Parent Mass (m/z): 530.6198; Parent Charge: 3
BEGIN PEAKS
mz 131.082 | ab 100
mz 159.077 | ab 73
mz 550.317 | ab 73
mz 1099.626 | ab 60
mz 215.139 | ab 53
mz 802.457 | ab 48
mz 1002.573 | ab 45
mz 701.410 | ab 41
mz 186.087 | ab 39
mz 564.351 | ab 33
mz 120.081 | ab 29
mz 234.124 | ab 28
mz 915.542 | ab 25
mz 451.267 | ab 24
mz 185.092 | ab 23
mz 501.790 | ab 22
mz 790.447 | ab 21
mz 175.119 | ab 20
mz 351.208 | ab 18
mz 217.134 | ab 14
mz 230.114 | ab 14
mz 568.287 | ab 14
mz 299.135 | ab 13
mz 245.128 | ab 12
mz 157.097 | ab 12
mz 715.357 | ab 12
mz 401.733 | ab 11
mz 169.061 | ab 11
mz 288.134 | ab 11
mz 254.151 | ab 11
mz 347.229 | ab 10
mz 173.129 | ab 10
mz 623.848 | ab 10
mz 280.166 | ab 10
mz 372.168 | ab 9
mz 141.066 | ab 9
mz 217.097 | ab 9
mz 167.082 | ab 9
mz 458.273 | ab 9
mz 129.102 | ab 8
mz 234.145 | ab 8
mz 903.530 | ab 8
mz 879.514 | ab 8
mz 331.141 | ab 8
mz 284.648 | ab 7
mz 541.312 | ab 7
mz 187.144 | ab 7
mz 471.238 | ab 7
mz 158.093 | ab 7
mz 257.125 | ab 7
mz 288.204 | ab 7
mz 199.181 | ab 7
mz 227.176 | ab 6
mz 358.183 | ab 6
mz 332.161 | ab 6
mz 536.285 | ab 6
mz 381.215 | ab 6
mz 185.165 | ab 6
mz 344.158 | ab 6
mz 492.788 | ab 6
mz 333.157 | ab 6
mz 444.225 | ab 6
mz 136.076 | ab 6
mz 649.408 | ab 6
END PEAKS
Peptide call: SAANFPSLTHLYIR (confidence 0.99)
Modifications: none
Bonds covered: 12 of 13
Protein's organism: Homo sapiens
Measured neutral mass: 1588.838 Da
Order not fixed by the main ion series: S1-A2
Assignments:
ion	m/z
F immonium	120.081
a2	131.082
Y immonium	136.076
b2-H2O	141.066
internal PS-CO	157.097
y1-NH3	158.093
b2	159.077
internal PS-H2O	167.082
y1	175.119
internal PS	185.092
internal AN	186.087
internal LT-CO	187.144
internal LT	215.139
internal FP-CO	217.134
b3	230.114
internal FP	245.128
internal AAN	257.125
y2	288.204
internal FPS	332.161
internal ANF	333.157
b4	344.158
y5^2	351.208
y6^2	401.733
y3	451.267
y7^2	458.273
y8-H2O^2	492.788
y8^2	501.790
internal PSLTH	536.285
y9-H2O^2	541.312
y9^2	550.317
y4	564.351
y10^2	623.848
y5	701.410
y6	802.457
y7	915.542
y8	1002.573
y9	1099.626

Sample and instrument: The sample comes from Homo sapiens. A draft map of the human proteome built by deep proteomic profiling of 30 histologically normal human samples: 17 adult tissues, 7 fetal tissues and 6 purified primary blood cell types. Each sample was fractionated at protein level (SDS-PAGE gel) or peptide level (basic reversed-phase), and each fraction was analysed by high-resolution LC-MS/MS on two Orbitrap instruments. Sample details: clinical group: histologically normal; time: adult; material: monocytes; extract: basic reversed-phase peptide fractionation; method: basic reversed-phase fractionation, LTQ Orbitrap Elite; fraction: 05. For these spectra the fragmentation method was HCD.